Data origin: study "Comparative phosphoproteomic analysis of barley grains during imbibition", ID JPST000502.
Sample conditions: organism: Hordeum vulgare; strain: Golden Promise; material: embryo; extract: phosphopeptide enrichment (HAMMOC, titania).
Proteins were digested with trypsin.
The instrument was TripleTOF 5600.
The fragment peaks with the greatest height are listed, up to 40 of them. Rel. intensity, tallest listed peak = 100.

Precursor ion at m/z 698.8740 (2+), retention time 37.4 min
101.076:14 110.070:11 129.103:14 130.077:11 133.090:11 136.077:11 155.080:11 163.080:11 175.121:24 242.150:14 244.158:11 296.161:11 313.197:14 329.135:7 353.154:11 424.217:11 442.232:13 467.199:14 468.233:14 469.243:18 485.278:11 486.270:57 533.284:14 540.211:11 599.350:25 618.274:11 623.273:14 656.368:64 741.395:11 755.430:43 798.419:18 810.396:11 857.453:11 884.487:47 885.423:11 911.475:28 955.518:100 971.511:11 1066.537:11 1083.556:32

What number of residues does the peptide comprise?
13 residues in total.

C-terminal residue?
R (arginine).

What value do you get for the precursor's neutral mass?
Take the m/z, subtract 1.00728, multiply what remains by 2, and you get 1395.733 Da.

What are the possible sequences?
{"EALQAEVGLPVDR": "very strong"}

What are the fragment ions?
y1 175.121; y4 486.270; y5 599.350; y6 656.368; y7 755.430; y8 884.487; y9 955.518; b4 442.232; b9 911.475; y4-NH3 469.243; y10-NH3 1066.537; y10-H2O++ 533.284; b3-H2O 296.161; b4-H2O 424.217; LQ internal 242.150

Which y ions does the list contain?
y1, y4, y5, y6, y7, y8 and y9.

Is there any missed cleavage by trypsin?
No, none.

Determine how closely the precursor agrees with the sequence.
The error is -1.7 ppm relative to the theoretical m/z of 698.8752.